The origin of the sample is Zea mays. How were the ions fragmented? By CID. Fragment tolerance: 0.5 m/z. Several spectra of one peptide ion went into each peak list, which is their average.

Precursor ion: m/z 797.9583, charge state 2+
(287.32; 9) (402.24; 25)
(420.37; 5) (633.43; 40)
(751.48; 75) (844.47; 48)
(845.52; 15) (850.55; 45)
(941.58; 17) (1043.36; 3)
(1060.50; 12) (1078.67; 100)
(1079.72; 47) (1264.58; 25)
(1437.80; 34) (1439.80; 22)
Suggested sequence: [TMT6plex]-TADDIVDFIK[TMT6plex] (confidence 99%)
Mods: a TMT 6/10/11-plex tag on the N-terminus and a TMT 6/10/11-plex tag on K10 | Formula: C67[13C]8H121N13[15N]2O22 | Explained intensity: 78% | Taxon: Zea mays
Peak labels:
b2 402.24
y4 751.48
b6 844.47
b6 13C 845.52
y5 850.55
b7-H2O 941.58
y7-H2O 1060.50
y7 1078.67
y7 13C 1079.72
y9 1264.58